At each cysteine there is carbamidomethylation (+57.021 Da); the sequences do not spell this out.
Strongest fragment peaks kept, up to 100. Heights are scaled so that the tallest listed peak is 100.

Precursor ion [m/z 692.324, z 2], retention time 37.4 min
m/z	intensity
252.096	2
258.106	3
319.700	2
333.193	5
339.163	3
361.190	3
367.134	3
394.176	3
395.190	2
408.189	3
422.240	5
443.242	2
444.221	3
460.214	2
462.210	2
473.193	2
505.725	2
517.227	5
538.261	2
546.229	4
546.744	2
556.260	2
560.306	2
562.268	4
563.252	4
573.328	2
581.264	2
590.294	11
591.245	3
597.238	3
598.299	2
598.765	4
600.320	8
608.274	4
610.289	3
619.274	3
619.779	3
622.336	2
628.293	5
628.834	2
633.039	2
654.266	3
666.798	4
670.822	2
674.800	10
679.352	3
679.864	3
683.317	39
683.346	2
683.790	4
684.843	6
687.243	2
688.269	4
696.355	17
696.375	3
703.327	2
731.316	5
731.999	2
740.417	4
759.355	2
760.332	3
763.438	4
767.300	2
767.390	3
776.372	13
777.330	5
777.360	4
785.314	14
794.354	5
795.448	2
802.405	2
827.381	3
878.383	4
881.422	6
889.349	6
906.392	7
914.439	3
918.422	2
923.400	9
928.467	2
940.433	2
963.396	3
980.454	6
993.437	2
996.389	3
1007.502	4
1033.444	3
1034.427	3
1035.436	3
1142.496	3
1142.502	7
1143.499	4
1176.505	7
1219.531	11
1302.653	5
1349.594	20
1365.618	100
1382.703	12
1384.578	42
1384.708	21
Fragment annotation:
y2 333.193
b3-H2O 339.163
internal DNH 367.134
y3-H2O 443.242
y3-NH3 444.221
b7 2+ 462.210
y7-NH3 2+ 505.725
b8-H2O 2+ 517.227
y4 590.294
b5-NH3 591.245
b5 608.274
b9 2+ 619.274
y9-NH3 2+ 619.779
y9 2+ 628.293
prec-H2O 2+ 683.317
y5-NH3 759.355
y5 776.372
b6-NH3 777.330
b6 794.354
b7 923.400
b8-H2O 1033.444
b8-NH3 1034.427
b8-NH3 isotope 1035.436
y8 1142.502
y8 isotope 1143.499
b9-H2O 1219.531
Best match: QLDNHWEQWK (secure, 99%)
Mods: none | Backbone bonds with an ion: 7 of 9 | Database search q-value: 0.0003 | Precursor neutral mass: 1382.633 Da

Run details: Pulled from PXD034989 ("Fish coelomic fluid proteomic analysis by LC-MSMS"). The peptides come from proteins digested with trypsin. Note that the instrument was timsTOF Pro.